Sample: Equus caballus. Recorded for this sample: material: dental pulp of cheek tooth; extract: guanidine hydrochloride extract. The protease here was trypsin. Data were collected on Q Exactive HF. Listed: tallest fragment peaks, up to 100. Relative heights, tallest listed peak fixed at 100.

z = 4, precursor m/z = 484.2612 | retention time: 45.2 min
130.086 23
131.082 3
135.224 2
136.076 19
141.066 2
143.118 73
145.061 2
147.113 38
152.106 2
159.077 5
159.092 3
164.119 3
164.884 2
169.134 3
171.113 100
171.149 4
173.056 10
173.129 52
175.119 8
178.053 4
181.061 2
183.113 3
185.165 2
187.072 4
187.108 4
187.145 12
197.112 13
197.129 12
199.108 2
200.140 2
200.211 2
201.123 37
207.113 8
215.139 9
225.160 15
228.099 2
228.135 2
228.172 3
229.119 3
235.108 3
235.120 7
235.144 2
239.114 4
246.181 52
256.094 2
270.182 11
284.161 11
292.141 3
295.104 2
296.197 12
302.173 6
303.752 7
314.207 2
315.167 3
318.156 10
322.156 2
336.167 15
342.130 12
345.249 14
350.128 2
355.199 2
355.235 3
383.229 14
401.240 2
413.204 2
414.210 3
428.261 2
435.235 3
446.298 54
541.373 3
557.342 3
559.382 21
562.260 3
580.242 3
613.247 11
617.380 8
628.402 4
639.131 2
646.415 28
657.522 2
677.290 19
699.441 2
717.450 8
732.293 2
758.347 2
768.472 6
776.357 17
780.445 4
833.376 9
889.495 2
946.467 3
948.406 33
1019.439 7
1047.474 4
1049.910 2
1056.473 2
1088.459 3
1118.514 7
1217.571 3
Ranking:
1. VAVPTHPEDVGDASLTVVK, high, 99%
Modifications: none | Molecular formula: C85H140N22O29 | Calculated mass: 1933.0157 Da | Error: +0.0 ppm | Matched intensity: 71% | Cleavages seen: 11 of 18 | Source protein: Versican core protein (VCAN, A0A5F5PVK6) | Observed mass: 1933.016 Da
Identified fragments: 171.113 [b2]; 143.118 [a2]; 446.298 [y4]; 173.129 [y3++]; 246.181 [y2]; 147.113 [y1]; 201.123 [int SL]; 646.415 [y6]; 130.086 [y1-NH3]; 559.382 [y5]; 677.290 [int PTHPED]; 336.167 [int PTH]; 345.249 [y3]; 197.129 [int VP]; 296.197 [int LTV-H2O]; 342.130 [int PED]; 270.182 [b3]; 284.161 [int SLT-H2O]; 613.247 [int PEDVGD]; 318.156 [int PTH-H2O]; 173.056 [int GD]; 215.139 [y4-NH3++]; 717.450 [y7]; 235.120 [int HP]; 302.173 [int SLT]; 159.077 [int AS]; 239.114 [int TH]; 187.072 [int DA]; 628.402 [y6-H2O]; 562.260 [int PTHPE]; 169.134 [int VP-CO]; 1217.571 [b12]; 946.467 [b9]; 183.113 [int SL-H2O]; 228.172 [y2-H2O]; 541.373 [y5-H2O]; 435.235 [int VPTH]; 131.082 [int AS-CO]; 199.108 [int PT]; 145.061 [int GD-CO]; 699.441 [y7-H2O]; 889.495 [y9]; 401.240 [int SLTV]; 141.066 [int AS-H2O]; 314.207 [int LTV]